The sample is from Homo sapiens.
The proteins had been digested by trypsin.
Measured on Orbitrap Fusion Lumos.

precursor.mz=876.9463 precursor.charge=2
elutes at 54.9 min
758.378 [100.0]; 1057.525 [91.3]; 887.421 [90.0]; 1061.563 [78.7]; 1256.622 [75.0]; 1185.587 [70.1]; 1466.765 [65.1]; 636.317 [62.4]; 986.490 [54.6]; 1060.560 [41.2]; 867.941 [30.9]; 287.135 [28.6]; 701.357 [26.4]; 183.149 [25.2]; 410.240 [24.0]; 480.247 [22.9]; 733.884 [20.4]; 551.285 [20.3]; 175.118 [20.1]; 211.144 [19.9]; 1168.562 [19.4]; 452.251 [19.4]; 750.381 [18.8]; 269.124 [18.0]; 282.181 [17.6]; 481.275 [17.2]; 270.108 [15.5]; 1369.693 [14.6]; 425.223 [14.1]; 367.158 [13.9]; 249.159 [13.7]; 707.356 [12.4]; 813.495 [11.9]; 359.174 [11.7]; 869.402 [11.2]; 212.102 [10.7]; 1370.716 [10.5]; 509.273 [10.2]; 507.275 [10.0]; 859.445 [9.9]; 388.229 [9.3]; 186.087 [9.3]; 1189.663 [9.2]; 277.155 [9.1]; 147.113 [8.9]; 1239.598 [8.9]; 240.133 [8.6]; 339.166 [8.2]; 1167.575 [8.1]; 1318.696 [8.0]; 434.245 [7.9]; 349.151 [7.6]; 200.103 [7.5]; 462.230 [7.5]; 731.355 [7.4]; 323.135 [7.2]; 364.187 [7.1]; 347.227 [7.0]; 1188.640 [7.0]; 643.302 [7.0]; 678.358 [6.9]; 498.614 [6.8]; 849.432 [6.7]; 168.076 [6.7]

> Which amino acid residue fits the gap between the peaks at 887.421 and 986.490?
The interval measures 99.069 and matches valine (V), residue mass 99.068.

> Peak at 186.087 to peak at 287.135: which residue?
That is a gap of 101.048, so it matches threonine (T) (residue mass 101.048).

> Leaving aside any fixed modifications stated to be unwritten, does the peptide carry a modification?
Negative.

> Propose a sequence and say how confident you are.
QGTPLAQAVEGPSENVR
P(correct): 99%

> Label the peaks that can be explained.
168.076: b2-H2O, 175.118: y1, 183.149: int PL-CO, 186.087: b2, 200.103: int AQ, 211.144: int PL, 269.124: b3-H2O, 270.108: b3-NH3, 282.181: int PLA, 287.135: b3, 367.158: b4-NH3, 388.229: y3, 410.240: int PLAQ, 480.247: b5-NH3, 481.275: int PLAQA, 551.285: b6-NH3, 678.358: b7-H2O, 701.357: y6, 733.884: y14 2+, 750.381: b8-NH3, 758.378: y7, 867.941: precursor-H2O 2+, 869.402: y8-H2O, 887.421: y8, 986.490: y9, 1057.525: y10, 1167.575: y11-H2O, 1168.562: y11-NH3, 1185.587: y11, 1239.598: y12-NH3, 1256.622: y12, 1466.765: y14

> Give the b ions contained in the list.
b2 and b3.

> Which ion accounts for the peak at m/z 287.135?
The peak at m/z 287.135 belongs to b3, i.e. the first 3 residues (QGT), charge 1+.